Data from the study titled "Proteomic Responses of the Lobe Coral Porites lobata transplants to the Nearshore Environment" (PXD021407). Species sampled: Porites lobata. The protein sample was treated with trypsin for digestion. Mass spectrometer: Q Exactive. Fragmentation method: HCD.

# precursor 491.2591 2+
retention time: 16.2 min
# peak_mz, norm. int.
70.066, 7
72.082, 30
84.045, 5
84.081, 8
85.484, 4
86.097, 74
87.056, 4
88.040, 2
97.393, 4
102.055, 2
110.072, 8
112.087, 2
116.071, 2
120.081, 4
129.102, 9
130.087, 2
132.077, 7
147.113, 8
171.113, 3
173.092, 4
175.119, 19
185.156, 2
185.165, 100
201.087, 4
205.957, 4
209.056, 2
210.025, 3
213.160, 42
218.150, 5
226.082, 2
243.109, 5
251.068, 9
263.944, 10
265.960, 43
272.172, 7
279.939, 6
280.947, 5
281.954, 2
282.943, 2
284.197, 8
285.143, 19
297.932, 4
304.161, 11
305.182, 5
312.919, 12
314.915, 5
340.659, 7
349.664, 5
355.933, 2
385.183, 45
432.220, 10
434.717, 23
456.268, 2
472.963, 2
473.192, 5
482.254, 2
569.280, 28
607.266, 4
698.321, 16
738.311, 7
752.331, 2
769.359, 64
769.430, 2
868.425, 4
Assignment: LVAEHQER (confidence 0.99)
Elemental formula: C41H68N14O14
Calculated mass: 980.5039 Da
Mass error: -0.3 ppm
Bond coverage: 7 of 7
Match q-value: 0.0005
Neutral mass: 980.504 Da
Peptide ends: one end was not made by the enzyme
Order not shown by the fragments: none
Peaks accounted for: 72.082 (V immonium), 84.045 (E-H2O immonium), 86.097 (L/I immonium), 102.055 (E immonium), 110.072 (H immonium), 112.087 (R-NH3 immonium), 171.113 (internal VA), 173.092 (internal AE-CO), 175.119 (y1), 185.165 (a2), 201.087 (internal AE), 213.160 (b2), 284.197 (b3), 285.143 (y4^2), 304.161 (y2), 340.659 (y5-H2O^2), 349.664 (y5^2), 385.183 (y6^2), 432.220 (y3), 434.717 (y7^2), 482.254 (prec-H2O^2), 569.280 (y4), 698.321 (y5), 752.331 (y6-NH3), 769.359 (y6), 868.425 (y7)